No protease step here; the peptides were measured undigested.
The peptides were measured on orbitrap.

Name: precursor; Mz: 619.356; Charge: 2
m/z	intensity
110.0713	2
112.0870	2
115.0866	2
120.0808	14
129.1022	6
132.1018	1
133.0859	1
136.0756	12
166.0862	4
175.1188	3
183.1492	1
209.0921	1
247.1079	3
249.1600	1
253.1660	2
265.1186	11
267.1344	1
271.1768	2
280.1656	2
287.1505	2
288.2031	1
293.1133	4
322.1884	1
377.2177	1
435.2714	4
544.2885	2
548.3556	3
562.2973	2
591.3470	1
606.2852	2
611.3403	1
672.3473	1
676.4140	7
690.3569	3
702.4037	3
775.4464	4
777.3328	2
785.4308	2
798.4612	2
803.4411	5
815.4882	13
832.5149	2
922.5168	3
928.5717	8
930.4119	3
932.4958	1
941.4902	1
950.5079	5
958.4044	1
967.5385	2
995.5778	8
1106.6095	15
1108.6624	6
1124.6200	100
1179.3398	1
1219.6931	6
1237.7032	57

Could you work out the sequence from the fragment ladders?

Neutral mass 1236.697 Da (precursor m/z 619.356, 2+).

y series from the C-terminal end, starting value H2O + H+ (19.018):
y1 132.1018: +113.0840 = L/I
y2 288.2031: +156.1013 = R
y3 435.2714: +147.0683 = F
y4 548.3556: +113.0842 = L/I
y5 676.4140: +128.0584 = Q
y6 832.5149: +156.1009 = R
y8 1108.6624: +276.1475 = a gap that could be L/I + Y
From the final y ion to the full peptide (MH+): 129.04 = E

b series, N-terminal residue first, counted from a proton (1.007):
b2 293.1133: +292.1060 = a gap that could be E + Y
b4 562.2973: +269.1840 = a gap that could be L/I + R
b5 690.3569: +128.0596 = Q
b6 803.4411: +113.0842 = L/I
b7 950.5079: +147.0668 = F
b8 1106.6095: +156.1016 = R
Delta (MH+ - H2O - last b): 113.08 = L/I

The complement of y 1108.6624 lies 163.06 from b 293.1133: Y
The complement of y 832.5149 lies 113.08 from b 293.1133: L/I

matched_peptide = EYLRQIFRL; calculated_mass = 1236.698 Da. The mass differences alone cannot distinguish L from I.

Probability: 0.99
Peak assignments: 132.1018 -> y1+ +L, 288.2031 -> y2+ +R, 435.2714 -> y3+ +F, 548.3556 -> y4+ +I, 676.4140 -> y5+ +Q, 832.5149 -> y6+ +R, 1108.6624 -> y8+ +YL, 293.1133 -> b2+ +EY, 562.2973 -> b4+ +LR, 690.3569 -> b5+ +Q, 803.4411 -> b6+ +I, 950.5079 -> b7+ +F, 1106.6095 -> b8+ +R, 271.1768 -> y2-NH3+, 815.4882 -> y6-NH3+, 928.5717 -> y7-NH3+, 544.2885 -> b4-H2O+, 672.3473 -> b5-H2O+, 785.4308 -> b6-H2O+, 932.4958 -> b7-H2O+, 265.1186 -> a2+, 775.4464 -> a6+, 922.5168 -> a7+, 1237.7032 -> precursor+, 112.0870 -> Imm-R-NH3, 120.0808 -> Imm-F, 136.0756 -> Imm-Y